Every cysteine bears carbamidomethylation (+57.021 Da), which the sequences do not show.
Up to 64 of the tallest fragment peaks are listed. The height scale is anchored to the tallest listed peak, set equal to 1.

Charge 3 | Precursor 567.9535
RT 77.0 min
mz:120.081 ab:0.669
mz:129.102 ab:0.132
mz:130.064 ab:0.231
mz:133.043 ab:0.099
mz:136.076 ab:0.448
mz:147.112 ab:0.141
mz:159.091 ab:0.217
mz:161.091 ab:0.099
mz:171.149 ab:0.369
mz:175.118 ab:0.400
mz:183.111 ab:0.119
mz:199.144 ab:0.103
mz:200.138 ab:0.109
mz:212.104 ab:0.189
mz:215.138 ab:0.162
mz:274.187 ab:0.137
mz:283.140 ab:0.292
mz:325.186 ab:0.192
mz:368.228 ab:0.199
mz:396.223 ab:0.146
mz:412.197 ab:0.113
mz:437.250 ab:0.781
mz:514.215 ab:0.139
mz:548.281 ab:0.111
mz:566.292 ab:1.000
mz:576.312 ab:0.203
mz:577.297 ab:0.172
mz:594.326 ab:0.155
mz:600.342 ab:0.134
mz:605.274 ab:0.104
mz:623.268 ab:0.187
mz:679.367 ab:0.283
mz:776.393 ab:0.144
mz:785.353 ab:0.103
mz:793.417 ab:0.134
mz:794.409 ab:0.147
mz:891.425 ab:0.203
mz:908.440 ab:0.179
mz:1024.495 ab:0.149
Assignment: APNLPTAEDNLEYVR (prob. 99%)
Elemental formula: C74H116N20O26
Error: +1.0 ppm
Cleavages seen: 9 of 14
Protein match: Crk-like protein (CRKL, P46109)
Measured neutral mass: 1700.839 Da
Peptide ends: one end was not made by the enzyme
Residues whose order the peaks leave open: A1-N3, P5-T6, A7-E8, N10-L11
Peaks accounted for:
mz:120.081 ab:0.669 n/a
mz:129.102 ab:0.132 n/a
mz:130.064 ab:0.231 n/a
mz:133.043 ab:0.099 n/a
mz:136.076 ab:0.448 Imm-Y
mz:147.112 ab:0.141 n/a
mz:159.091 ab:0.217 n/a
mz:161.091 ab:0.099 n/a
mz:171.149 ab:0.369 n/a
mz:175.118 ab:0.400 y1
mz:183.111 ab:0.119 n/a
mz:199.144 ab:0.103 n/a
mz:200.138 ab:0.109 n/a
mz:212.104 ab:0.189 PN internal
mz:215.138 ab:0.162 n/a
mz:274.187 ab:0.137 y2
mz:283.140 ab:0.292 b3
mz:325.186 ab:0.192 PNL internal
mz:368.228 ab:0.199 a4
mz:396.223 ab:0.146 b4
mz:412.197 ab:0.113 n/a
mz:437.250 ab:0.781 y3
mz:514.215 ab:0.139 PTAED internal
mz:548.281 ab:0.111 y4-H2O
mz:566.292 ab:1.000 y4
mz:576.312 ab:0.203 b6-H2O
mz:577.297 ab:0.172 b6-NH3
mz:594.326 ab:0.155 b6
mz:600.342 ab:0.134 n/a
mz:605.274 ab:0.104 n/a
mz:623.268 ab:0.187 n/a
mz:679.367 ab:0.283 n/a
mz:776.393 ab:0.144 b8-H2O
mz:785.353 ab:0.103 n/a
mz:793.417 ab:0.134 y6
mz:794.409 ab:0.147 b8
mz:891.425 ab:0.203 b9-H2O
mz:908.440 ab:0.179 y7
mz:1024.495 ab:0.149 n/a

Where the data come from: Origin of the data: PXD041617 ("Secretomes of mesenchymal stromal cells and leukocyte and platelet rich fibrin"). Organism(s): Homo sapiens. The sample: material: L-PRF conditioned medium; extract: conditioned medium, 3 kDa ultrafiltration. Cleaved with trypsin. Note that the data were acquired on LTQ Orbitrap Elite with HCD fragmentation.